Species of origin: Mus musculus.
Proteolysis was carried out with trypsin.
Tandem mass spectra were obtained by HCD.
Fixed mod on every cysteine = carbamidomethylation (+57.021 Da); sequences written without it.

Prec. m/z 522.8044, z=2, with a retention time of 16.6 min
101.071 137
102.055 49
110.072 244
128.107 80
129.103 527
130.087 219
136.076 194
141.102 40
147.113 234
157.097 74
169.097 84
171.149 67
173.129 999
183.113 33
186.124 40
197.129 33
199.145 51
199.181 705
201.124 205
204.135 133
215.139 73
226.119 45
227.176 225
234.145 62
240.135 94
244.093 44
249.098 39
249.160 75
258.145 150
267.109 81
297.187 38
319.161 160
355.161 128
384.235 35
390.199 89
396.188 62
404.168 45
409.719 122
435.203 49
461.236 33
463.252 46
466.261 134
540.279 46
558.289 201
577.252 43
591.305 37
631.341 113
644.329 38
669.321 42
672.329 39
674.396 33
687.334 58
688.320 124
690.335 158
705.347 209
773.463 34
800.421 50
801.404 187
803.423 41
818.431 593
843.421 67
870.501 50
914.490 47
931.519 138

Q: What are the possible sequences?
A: LLLNRCQK (0.99)

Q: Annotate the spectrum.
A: immonium Q at 101.071 | y_1-H2O at 129.103 | y_1-NH3 at 130.087 | y_1 at 147.113 | a_2 at 199.181 | b_2 at 227.176 | y_2-NH3 at 258.145 | int LNR at 384.235 | y_6++ at 409.719 | y_3 at 435.203 | y_7++ at 466.261 | y_4 at 591.305 | y_5-NH3 at 688.320 | y_5 at 705.347 | y_6-NH3 at 801.404 | y_6 at 818.431 | y_7-NH3 at 914.490 | y_7 at 931.519

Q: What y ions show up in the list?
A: y1, y3, y4, y5, y6 and y7.

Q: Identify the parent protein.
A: Eukaryotic translation initiation factor 4 gamma 3 (Eif4g3, Q80XI3), residues 831 to 838 (shared; other genes: 1).